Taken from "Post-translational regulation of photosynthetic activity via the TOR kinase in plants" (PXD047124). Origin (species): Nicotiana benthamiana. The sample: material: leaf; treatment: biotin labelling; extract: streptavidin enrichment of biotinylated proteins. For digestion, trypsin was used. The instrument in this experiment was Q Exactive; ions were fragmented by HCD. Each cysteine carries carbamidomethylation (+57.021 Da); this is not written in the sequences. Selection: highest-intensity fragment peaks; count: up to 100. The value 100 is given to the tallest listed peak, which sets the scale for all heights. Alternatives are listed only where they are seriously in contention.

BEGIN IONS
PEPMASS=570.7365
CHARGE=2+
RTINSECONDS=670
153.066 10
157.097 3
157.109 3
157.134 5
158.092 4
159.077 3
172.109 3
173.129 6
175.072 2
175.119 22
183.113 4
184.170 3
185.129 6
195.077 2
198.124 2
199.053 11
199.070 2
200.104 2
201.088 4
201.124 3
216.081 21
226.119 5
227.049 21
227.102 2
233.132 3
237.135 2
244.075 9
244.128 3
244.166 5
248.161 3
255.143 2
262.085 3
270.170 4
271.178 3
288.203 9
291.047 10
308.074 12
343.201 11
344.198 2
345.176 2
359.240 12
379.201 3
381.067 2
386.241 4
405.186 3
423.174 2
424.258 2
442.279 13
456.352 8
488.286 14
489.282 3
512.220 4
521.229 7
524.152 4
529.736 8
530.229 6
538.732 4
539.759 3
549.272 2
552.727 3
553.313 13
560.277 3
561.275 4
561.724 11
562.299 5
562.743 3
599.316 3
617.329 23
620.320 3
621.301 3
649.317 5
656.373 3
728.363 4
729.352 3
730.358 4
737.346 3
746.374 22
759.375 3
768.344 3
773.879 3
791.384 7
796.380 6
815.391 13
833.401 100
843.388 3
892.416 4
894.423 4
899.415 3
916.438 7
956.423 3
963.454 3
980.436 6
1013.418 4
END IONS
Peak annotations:
175.119  y1
288.203  y2
359.240  y3
488.286  y4
617.329  y5
746.374  y6
833.401  y7
980.436  y8
308.074  b2
524.152  b4
157.109  y1-H2O
158.092  y1-NH3
271.178  y2-NH3
599.316  y5-H2O
728.363  y6-H2O
729.352  y6-NH3
815.391  y7-H2O
916.438  y8-CH4SO
244.075  b2-CH4SO
561.724  p-H2O^2
157.134  int. AI-CO
185.129  int. AI
201.088  int. EA
Suggested sequence: CM(+15.99)SEEEAIR - 0.99
Formula: C43H73N13O19S2
Calculated mass: 1139.4587 Da
Error: -0.2 ppm
Matched intensity: 47%
Cleavages seen: 8 of 8
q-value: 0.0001
Residues the ladder does not order: none